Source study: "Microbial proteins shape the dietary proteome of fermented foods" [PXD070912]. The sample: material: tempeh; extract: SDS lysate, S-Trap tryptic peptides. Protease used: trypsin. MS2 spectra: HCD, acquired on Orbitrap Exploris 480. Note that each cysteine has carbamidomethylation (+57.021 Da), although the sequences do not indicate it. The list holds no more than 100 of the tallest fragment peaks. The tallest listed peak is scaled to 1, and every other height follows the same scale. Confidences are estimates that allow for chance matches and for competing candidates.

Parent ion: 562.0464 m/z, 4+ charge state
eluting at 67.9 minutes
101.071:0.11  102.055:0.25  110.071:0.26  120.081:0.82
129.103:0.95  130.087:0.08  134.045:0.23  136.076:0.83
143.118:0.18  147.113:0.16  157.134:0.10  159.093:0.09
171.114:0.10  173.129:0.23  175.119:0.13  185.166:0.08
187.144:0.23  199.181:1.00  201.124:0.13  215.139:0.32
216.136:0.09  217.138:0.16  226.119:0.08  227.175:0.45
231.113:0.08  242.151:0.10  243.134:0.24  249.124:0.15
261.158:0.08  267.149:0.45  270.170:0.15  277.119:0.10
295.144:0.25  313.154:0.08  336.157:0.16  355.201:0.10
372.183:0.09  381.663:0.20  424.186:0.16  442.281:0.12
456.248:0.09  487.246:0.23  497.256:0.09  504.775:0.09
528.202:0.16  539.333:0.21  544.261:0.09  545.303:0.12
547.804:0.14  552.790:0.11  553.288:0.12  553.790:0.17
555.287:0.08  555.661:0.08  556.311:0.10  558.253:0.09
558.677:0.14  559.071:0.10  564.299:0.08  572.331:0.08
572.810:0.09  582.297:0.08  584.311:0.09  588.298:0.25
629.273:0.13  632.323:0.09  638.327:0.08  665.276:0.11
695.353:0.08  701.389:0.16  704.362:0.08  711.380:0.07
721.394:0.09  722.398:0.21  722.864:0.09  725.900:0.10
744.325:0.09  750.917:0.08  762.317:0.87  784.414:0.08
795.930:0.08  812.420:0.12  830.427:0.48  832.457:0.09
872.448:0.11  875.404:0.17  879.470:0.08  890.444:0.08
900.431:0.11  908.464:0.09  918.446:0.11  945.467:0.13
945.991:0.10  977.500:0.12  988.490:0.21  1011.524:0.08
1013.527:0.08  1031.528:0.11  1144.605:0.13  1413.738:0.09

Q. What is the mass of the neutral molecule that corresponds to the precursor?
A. The value is 2244.156 Da, the product of (m/z − 1.00728) and 4.

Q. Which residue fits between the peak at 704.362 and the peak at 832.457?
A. The observed gap, 128.095, agrees with the residue mass of lysine (K), 128.095.

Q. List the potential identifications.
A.
- ILEFNSKPNTLLLPHHADAD (almost certain, 99%)

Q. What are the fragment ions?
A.
102.055	immonium E
110.071	immonium H
120.081	immonium F
134.045	y1
199.181	a2
227.175	b2
313.154	internal PNT
381.663	y7^2
456.248	b8-18^2
528.202	y5
564.299	b10-17^2
572.810	b10^2
665.276	y6
704.362	b6
762.317	y7
832.457	b7
875.404	y8
945.467	y17^2
988.490	y9
1144.605	b10
1413.738	y13

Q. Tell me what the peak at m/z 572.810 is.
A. Assignment for m/z 572.810: b10^2, i.e. the first 10 residues (ILEFNSKPNT), charge 2+.

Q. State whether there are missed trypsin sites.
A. No missed cleavages.

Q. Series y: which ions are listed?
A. y1, y5, y6, y7, y8, y9, y13 and y17.

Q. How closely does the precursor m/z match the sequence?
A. The deviation from the calculated m/z of 562.0457 is +1.2 ppm.